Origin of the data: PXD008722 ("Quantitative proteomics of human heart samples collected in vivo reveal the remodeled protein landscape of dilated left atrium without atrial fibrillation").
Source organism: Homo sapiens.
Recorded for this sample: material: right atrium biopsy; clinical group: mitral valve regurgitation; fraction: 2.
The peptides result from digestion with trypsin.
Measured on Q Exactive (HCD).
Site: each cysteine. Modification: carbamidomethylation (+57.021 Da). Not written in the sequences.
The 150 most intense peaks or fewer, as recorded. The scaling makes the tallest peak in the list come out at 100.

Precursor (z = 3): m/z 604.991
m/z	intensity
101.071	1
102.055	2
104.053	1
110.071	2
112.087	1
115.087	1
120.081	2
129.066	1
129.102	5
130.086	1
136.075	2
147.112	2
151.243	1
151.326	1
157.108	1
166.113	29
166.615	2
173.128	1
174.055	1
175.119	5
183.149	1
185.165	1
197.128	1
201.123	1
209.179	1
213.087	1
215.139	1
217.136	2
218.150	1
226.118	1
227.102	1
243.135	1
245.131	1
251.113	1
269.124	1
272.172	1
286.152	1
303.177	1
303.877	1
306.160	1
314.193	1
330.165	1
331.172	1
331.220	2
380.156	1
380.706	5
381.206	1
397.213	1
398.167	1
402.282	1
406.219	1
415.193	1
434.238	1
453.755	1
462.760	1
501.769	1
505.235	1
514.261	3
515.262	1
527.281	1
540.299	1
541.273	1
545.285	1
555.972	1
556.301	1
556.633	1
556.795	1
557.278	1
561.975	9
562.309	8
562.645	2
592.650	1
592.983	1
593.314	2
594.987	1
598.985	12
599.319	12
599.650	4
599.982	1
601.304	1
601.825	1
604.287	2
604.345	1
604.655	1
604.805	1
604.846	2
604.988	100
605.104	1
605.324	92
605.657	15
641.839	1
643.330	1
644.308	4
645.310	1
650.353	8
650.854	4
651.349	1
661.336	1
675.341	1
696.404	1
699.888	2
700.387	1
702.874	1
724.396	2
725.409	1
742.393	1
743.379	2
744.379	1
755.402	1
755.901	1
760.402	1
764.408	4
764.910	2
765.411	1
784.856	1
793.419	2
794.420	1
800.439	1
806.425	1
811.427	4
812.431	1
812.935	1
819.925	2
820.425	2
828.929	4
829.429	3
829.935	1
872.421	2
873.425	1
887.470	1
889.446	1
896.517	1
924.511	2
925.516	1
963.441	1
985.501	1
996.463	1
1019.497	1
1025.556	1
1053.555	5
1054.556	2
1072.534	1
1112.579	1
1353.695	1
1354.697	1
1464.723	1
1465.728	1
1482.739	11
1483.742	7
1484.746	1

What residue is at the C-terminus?
R, that is, arginine.

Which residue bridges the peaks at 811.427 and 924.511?
Gap 113.084: leucine or isoleucine (L/I), residue mass 113.084.

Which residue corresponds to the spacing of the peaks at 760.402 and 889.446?
The separation is 129.044, consistent with glutamate (E) at residue mass 129.043.

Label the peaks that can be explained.
imm(Q) 101.071, a1 102.055, imm(R-NH3) 112.087, y1-H2O 157.108, y2²⁺ 166.113, y2²⁺ iso1 166.615, internal IS-CO 173.128, y1 175.119, internal VP 197.128, internal IS 201.123, internal LE-CO 215.139, internal LE 243.135, b2-NH3 269.124, b2 286.152, b5²⁺ 306.160, y2-NH3 314.193, internal SLE 330.165, y5²⁺ 331.172, y2 331.220, y6²⁺ 380.706, y6²⁺ iso1 381.206, b7-H2O²⁺ 397.213, b3-NH3 398.167, b7²⁺ 406.219, b3 415.193, b8-H2O²⁺ 453.755, b8²⁺ 462.760, y8²⁺ 501.769, b4 514.261, b4 iso1 515.262, b9²⁺ 527.281, internal PISLE 540.299, y9²⁺ 545.285, y4-NH3 557.278, y14³⁺ 561.975, y14³⁺ iso1 562.309, y14³⁺ iso2 562.645, precursor-H2O³⁺ 598.985, precursor-H2O³⁺ iso1 599.319, precursor-H2O³⁺ iso2 599.650, precursor-H2O³⁺ iso3 599.982, y10²⁺ 601.825, precursor³⁺ 604.988, precursor³⁺ iso1 605.324, precursor³⁺ iso2 605.657, y11-NH3²⁺ 641.839, y5-H2O 643.330, y5-NH3 644.308, y5-NH3 iso1 645.310, y11²⁺ 650.353, y11²⁺ iso1 650.854, y11²⁺ iso2 651.349, y5 661.336, a6 696.404, y12²⁺ 699.888, y12²⁺ iso1 700.387, b6 724.396, y6-H2O 742.393, y6-NH3 743.379, y6-NH3 iso1 744.379, y13-H2O²⁺ 755.402, y13-NH3²⁺ 755.901, y6 760.402, y13²⁺ 764.408, y13²⁺ iso1 764.910, y13²⁺ iso2 765.411, b7-H2O 793.419, b7-H2O iso1 794.420, b7 811.427, b7 iso1 812.431, b14²⁺ 819.925, b14²⁺ iso1 820.425, y7-NH3 872.421, y7-NH3 iso1 873.425, y7 889.446, a8 896.517, b8 924.511, b8 iso1 925.516, y8-NH3 985.501, a9 1025.556, b9 1053.555, b9 iso1 1054.556, y9-NH3 1072.534, b13-H2O 1464.723, b13-H2O iso1 1465.728, b13 1482.739, b13 iso1 1483.742, b13 iso2 1484.746

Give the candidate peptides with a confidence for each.
EREVPISLEVSQDRR
Confidence: 0.99